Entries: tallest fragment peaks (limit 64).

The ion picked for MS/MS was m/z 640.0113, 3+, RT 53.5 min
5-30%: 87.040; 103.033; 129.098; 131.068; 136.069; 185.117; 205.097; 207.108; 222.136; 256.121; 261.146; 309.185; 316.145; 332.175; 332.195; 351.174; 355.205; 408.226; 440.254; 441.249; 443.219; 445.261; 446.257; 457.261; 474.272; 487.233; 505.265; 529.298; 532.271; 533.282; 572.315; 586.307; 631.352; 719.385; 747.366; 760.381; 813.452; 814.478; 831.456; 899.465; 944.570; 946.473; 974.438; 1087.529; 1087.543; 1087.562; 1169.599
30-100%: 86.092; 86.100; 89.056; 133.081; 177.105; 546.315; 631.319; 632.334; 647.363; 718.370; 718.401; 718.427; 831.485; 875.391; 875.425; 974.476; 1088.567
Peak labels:
  332.195 y3+ +ANK
  546.315 y5+ +TL
  647.363 y6+ +T
  718.401 y7+ +A
  831.485 y8+ +I
  944.570 y9+ +I
  532.271 b4+
  631.352 b5+ +V
  760.381 b6+ +E
  875.425 b7+ +D
  974.476 b8+ +V
  1087.562 b9+ +I
  529.298 y5-NH3+
  946.473 a8+
  505.265 internal YLVE
Proposed sequence: (+57.02)-TPYLVEDVIIATTLANK
Confidence: toss-up, 55%
Precursor neutral mass: 1917.012 Da

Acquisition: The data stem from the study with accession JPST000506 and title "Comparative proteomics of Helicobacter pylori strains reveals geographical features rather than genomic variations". Conditions of this sample: organism: Helicobacter pylori. Cleavage enzyme: trypsin.